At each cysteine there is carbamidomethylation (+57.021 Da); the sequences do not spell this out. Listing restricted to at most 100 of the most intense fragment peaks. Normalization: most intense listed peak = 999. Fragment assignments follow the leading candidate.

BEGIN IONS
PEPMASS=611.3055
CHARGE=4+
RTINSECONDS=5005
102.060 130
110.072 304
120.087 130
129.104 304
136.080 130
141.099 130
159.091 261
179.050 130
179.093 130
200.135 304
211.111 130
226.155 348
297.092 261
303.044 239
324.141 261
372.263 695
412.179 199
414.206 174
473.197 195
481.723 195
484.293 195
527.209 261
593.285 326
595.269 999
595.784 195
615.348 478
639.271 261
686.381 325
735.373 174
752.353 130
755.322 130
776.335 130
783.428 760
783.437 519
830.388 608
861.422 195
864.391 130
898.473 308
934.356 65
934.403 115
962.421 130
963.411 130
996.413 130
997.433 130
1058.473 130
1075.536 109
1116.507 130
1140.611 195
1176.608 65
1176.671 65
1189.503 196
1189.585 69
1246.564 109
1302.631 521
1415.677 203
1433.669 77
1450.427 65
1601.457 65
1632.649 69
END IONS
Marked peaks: {"y3 +PKK": 372.263, "y5 +NE": 615.348, "y6 +A": 686.381, "y7 +P": 783.437, "y8 +D": 898.473, "y10 +LE": 1140.611, "b3 +NLW": 414.206, "b10^2": 595.269, "b11 +L": 1302.631, "b14^2 +LED": 830.388, "y1-H2O": 129.104, "b2-NH3": 211.111, "internal PK": 226.155, "imm(H)": 110.072, "imm(W)": 159.091}
Peptide: NLWHLSHEGDLLEDPANEPKK
Confidence: 0.90
Calculated monoisotopic mass: 2441.1975 Da; Matched intensity: 46%; Precursor neutral mass: 2441.193 Da

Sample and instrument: Organism: Arabidopsis thaliana. The protease used was trypsin. Instrument of acquisition: TripleTOF 5600.